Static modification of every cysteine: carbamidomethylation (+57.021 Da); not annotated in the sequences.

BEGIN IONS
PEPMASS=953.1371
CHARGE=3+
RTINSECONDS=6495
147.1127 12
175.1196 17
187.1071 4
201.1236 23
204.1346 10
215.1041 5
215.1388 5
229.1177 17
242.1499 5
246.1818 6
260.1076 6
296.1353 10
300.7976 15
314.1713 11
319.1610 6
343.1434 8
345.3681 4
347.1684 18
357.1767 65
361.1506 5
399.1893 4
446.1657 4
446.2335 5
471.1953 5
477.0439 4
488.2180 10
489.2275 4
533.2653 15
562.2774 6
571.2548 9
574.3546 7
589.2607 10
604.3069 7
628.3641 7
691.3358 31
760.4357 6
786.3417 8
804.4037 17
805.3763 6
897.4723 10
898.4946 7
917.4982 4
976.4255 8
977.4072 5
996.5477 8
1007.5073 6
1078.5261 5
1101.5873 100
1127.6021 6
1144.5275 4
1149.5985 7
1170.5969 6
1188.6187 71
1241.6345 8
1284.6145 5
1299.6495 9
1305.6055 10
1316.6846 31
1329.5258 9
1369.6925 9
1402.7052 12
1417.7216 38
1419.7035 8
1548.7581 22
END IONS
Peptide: VDVYTTHCPAGTSVQNMVHWTQVVK (confidence 0.90)
Modified residues: only the fixed ones; Formula: C125H193N35O38S2; Mass error: +7.3 ppm; Explained intensity: 11%; Bonds covered: 12 of 24; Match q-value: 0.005; Source protein: Lysosomal acid lipase/cholesteryl ester hydrolase (Lipa, Q64194); Protein positions: 275-299; Taxon: Rattus norvegicus; Residues the ladder does not order: V1-D2, Y4-C8, P9-A10, G11-V14, V18-H19, T21-V23
Peak annotations:
y1	147.1127
b3	314.1713
y11	1369.6925
b8	976.4255
y10	1241.6345
y8	996.5477
y5	574.3546
y6	760.4357
y2	246.1818
y9	1127.6021
b2	215.1041
b10	1144.5275
a2	187.1071
Looks chimeric with: GTHMENAYDFYKPNLASEYPLVDGK/3 at m/z 953.78, with y2 204.1346, b3 296.1353, y3 319.1610, y6 628.3641, y9 1007.5073, b11 1329.5258

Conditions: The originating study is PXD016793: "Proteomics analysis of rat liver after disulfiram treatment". Species of origin: Rattus norvegicus. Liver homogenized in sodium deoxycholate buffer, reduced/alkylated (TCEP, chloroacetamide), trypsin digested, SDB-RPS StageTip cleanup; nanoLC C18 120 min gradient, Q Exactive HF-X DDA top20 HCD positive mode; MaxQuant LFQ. Experimental condition: strain: Sprague-Dawley; material: liver; treatment: none (standard diet alone); dose: 0 mg/kg body weight; medium: standard diet; time: 12 weeks. Peptides were generated by digestion with trypsin. The method of fragmentation was HCD.